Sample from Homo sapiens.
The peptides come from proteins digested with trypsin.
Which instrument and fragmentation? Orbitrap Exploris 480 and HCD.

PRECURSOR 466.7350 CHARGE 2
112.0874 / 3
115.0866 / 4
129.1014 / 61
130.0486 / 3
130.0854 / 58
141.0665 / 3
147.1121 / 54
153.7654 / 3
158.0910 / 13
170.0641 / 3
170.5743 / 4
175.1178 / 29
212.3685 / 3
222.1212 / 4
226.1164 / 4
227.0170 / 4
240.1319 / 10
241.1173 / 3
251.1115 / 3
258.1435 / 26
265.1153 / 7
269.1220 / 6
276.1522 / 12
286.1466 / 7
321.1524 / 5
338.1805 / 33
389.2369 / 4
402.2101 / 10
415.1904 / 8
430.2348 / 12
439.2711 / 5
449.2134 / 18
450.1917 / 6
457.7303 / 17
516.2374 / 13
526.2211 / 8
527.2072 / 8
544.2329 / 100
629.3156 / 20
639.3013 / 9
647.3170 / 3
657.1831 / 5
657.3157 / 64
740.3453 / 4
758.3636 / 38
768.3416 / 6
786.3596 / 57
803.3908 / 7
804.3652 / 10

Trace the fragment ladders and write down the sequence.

Neutral mass 931.455 Da (precursor m/z 466.7350, 2+).

y series | from C-terminus | start H2O + H+ (19.018):
y1 147.1121: +128.0943 = K
y2 276.1522: +129.0401 = E
y3 389.2369: +113.0847 = L/I
y5 647.3170: +258.0801 = maybe E + E
Taking the last y ion from MH+ leaves 285.15 = tentatively E + R, or V + W, order unknown

With a proton (1.007) as the starting point, the b ladder from the N-terminus reads:
b2 286.1466: +285.1393 = tentatively E + R, or V + W, order unknown
b3 415.1904: +129.0438 = E
b4 544.2329: +129.0425 = E
b5 657.3157: +113.0828 = L/I
b6 786.3596: +129.0439 = E
Subtract the last b ion from the whole peptide (MH+, less water): 128.09 = K

So far the sequence reads [285.1393 Da]EELEK, with masses in place of the unread parts. L stands for leucine or isoleucine, which have the same mass.

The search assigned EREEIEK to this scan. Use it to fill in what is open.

- ER: calculated 285.144, observed 285.1393
Peptide mass: 931.461 Da (calculated).

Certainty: 0.99
Matched peaks: 112.0874 is Imm-R-NH3, 129.1014 is y1-H2O, 130.0854 is y1-NH3, 147.1121 is y1, 258.1435 is y2-H2O, 269.1220 is b2-NH3, 276.1522 is y2, 286.1466 is b2, 389.2369 is y3, 402.2101 is y6++, 415.1904 is b3, 457.7303 is p-H2O++, 516.2374 is a4, 526.2211 is b4-H2O, 527.2072 is b4-NH3, 544.2329 is b4, 629.3156 is y5-H2O, 639.3013 is b5-H2O, 647.3170 is y5, 657.3157 is b5, 758.3636 is a6, 768.3416 is b6-H2O, 786.3596 is b6